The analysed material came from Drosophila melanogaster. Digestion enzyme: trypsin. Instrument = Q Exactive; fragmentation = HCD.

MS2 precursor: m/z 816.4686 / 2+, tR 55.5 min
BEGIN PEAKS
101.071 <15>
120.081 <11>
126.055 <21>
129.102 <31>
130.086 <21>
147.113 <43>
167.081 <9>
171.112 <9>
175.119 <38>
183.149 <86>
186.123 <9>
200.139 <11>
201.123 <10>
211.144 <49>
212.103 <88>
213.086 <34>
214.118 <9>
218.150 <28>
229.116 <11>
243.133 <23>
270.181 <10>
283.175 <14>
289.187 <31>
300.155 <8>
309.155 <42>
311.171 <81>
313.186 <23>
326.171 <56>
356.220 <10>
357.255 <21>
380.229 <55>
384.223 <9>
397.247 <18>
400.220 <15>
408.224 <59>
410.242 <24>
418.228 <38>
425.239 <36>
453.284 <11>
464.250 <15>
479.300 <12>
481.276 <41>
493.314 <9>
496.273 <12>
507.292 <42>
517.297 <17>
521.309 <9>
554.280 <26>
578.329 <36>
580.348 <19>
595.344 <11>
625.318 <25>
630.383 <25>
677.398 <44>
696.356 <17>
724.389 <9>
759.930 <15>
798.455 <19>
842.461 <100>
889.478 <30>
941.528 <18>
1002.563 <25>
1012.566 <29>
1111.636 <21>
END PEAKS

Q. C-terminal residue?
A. Lysine, written K.

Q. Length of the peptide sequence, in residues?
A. 16 residues long.

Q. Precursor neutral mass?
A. Evaluating 2 × (m/z − 1.00728) gives 1630.923 Da.

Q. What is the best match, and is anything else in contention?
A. LPPNVVAVPDLVEAAK - 99%

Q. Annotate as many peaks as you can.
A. 129.102 y1-H2O | 130.086 y1-NH3 | 147.113 y1 | 183.149 a2 | 200.139 y2-H2O | 201.123 y2-NH3 | 211.144 b2 | 218.150 y2 | 270.181 internal-VVA | 289.187 y3 | 300.155 internal-VEA | 309.155 internal-PPN | 311.171 internal-PNV | 313.186 internal-NVV | 326.171 internal-PDL | 384.223 internal-NVVA | 400.220 y4-H2O | 408.224 internal-PPNV | 410.242 internal-PNVV | 418.228 y4 | 425.239 internal-VPDL | 481.276 internal-PNVVA | 493.314 a5 | 507.292 internal-PPNVV | 517.297 y5 | 521.309 b5 | 554.280 internal-PDLVE | 578.329 internal-PPNVVA | 580.348 internal-PNVVAV | 625.318 internal-PDLVEA | 630.383 y6 | 759.930 y15++ | 842.461 y8 | 941.528 y9 | 1002.563 b10 | 1012.566 y10 | 1111.636 y11

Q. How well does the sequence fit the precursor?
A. With a calculated m/z of 816.4720, the error comes to -4.1 ppm.

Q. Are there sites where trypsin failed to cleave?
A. Missed sites: 0.